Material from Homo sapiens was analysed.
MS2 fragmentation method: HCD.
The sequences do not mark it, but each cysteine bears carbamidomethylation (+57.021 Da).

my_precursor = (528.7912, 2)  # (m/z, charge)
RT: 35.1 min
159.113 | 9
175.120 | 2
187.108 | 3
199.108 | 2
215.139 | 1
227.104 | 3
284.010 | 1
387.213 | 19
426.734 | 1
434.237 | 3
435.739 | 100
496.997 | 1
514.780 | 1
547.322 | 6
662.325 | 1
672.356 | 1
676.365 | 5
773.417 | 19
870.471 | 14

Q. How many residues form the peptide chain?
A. Residues: 10.

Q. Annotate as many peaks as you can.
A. 435.739 y8^2; 387.213 y7^2; 773.417 y7; 870.471 y8; 159.113 a2; 547.322 y5; 676.365 y6; 187.108 b2; 434.237 y4; 227.104 int PE; 199.108 int PE-CO; 175.120 y1; 215.139 int LT; 426.734 y8-H2O^2

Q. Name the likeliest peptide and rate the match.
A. SVPPELTASR, probability 99%

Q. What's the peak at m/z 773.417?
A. You are looking at y7 at m/z 773.417, which corresponds to the last 7 residues (PELTASR), charge 1+.